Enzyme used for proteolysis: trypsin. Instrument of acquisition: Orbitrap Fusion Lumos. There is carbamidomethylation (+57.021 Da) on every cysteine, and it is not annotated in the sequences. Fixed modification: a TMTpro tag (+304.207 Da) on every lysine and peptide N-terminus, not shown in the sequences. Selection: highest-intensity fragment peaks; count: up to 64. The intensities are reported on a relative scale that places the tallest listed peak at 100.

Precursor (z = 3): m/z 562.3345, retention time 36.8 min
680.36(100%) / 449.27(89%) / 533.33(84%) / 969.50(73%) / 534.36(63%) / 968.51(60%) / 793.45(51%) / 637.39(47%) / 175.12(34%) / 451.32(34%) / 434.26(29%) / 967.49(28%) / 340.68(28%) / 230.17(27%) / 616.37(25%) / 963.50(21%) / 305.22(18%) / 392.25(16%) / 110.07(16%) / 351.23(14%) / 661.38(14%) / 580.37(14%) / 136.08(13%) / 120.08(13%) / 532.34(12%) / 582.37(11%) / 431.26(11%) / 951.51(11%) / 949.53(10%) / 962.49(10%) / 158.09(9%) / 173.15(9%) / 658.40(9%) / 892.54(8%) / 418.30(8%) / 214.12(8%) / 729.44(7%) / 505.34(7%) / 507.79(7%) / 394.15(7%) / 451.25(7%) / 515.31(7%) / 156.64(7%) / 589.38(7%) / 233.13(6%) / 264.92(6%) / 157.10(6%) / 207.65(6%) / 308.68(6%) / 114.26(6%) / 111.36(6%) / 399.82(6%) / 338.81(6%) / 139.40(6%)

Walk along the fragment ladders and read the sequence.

Precursor: m/z 562.3345; charge: 3+; neutral mass: 1683.982 Da.

y ions in order from the C-terminus, measured from water plus a proton (19.018):
y1 451.32: +432.30 = K(+304.21)
y2 580.37: +129.05 = E
y3 637.39: +57.02 = G
y ion 892.54: +255.15 = a gap that fits R + V (order open)
From the last y ion to the whole peptide (MH+): 792.45 = a gap, not read here

b series, N-terminal end first, starting from the mass of a proton (1.007):
b1 434.26: +433.25 = E with the terminal +304.21
b2 533.33: +99.07 = V
b3 680.36: +147.03 = M(+15.99)
b4 793.45: +113.09 = L/I
b6 949.53: +156.08 = a gap that fits G + V (order open)

The complement of y 637.39 lies 99.08 from b 949.53: V

These singly charged ions give only part of the sequence: EVM(+15.99)L{156.08}VGEK. Leu and Ile weigh the same, so both are written L.

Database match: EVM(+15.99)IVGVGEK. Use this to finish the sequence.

Gap 156.08 -> VG (156.090)
Whole peptide: calculated 1683.973 Da, measured 1683.982.

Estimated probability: 0.99
Assignments:
214.12 → internal-GVG
305.22 → cleaved tag
434.26 → b1
451.32 → y1
505.34 → a2
515.31 → b2-H2O
533.33 → b2
580.37 → y2
616.37 → b3-CH4SO
637.39 → y3
680.36 → b3
793.45 → b4
892.54 → y6
949.53 → b6